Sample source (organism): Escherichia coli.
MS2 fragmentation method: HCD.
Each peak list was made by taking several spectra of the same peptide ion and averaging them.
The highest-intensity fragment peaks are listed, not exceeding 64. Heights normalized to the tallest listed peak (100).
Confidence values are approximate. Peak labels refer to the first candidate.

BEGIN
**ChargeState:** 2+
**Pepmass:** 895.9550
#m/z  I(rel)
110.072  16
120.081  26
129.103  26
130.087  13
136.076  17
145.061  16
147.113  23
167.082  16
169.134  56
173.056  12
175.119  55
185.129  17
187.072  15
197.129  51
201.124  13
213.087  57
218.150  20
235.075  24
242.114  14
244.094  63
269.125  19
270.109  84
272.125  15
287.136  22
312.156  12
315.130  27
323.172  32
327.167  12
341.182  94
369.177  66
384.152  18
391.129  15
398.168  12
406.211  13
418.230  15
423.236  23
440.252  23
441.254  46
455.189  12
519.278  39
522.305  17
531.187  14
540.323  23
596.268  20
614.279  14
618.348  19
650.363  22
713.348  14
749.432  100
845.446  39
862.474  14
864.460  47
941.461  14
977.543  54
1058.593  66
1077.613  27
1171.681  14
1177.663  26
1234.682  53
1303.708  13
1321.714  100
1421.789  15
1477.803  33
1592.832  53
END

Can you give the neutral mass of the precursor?
It is 1789.895 Da, since (m/z − 1.00728) × 2 gives that value.

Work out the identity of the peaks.
| m/z | ion |
|---|---|
| 1058.593 | y10 |
| 244.094 | b3 |
| 441.254 | internal-PVLM |
| 845.446 | y8-NH3 |
| 519.278 | y5 |
| 315.130 | b4 |
| 129.103 | y1-H2O |
| 540.323 | internal-PVLMV |
| 147.113 | y1 |
| 287.136 | a4 |
| 218.150 | y2 |
| 618.348 | y6 |
| 418.230 | y4 |
| 272.125 | internal-AEA |
| 391.129 | internal-DGAM[+15.9949] |
| 187.072 | b2 |
| 862.474 | y8 |
| 531.187 | b6-H2O |
| 1171.681 | y11 |
| 130.087 | y1-NH3 |
| 201.124 | y2-NH3 |
| 398.168 | b5-CH4SO |

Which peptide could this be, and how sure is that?
ADGAM[+15.9949]SALPVLMVTAEAK
Match probability: 0.98

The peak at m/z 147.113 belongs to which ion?
That peak, m/z 147.113, is y1: the last residue (K), charge 1+.

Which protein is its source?
Chemotaxis protein CheY (cheY, P0AE67), residues 74 to 91.

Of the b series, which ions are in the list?
b2, b3 and b4.